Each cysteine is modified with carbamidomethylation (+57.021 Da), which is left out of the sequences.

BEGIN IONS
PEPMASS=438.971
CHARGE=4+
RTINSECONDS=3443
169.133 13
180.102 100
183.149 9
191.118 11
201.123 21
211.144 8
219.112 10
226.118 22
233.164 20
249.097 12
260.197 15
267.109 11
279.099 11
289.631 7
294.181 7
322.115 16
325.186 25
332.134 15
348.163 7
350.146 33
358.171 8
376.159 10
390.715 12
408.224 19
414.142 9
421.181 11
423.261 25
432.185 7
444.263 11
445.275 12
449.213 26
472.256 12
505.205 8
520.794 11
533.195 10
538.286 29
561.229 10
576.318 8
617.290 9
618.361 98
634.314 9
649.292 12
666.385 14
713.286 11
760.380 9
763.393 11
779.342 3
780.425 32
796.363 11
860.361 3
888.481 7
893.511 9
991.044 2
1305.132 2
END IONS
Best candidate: M[+15.9949]EHVEAFINKDYLK, probability 99%
Modifications: oxidation on M1
Elemental formula: C79H121N19O24S
Theoretical neutral mass: 1751.8553 Da
Bond coverage: 8 of 13
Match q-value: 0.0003
Order not shown by the fragments: M1-H3, V4-A6, L13-K14
Fragment annotation: 260.197 -> y_2+, 325.186 -> y_5-NH3++, 350.146 -> b_3-CH4SO+, 358.171 -> internal-NKD, 390.715 -> y_6++, 414.142 -> b_3+, 423.261 -> y_3+, 449.213 -> b_4-CH4SO+, 520.794 -> y_8++, 538.286 -> y_4+, 649.292 -> b_6-CH4SO+, 666.385 -> y_5+, 713.286 -> b_6+, 763.393 -> y_6-NH3+, 780.425 -> y_6+, 796.363 -> b_7-CH4SO+, 860.361 -> b_7+, 893.511 -> y_7+

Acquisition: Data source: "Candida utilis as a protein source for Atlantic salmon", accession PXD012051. Species: Salmo salar. Sample details: material: blood plasma. Peptides were generated by digestion with trypsin. Spectra were acquired on Q Exactive.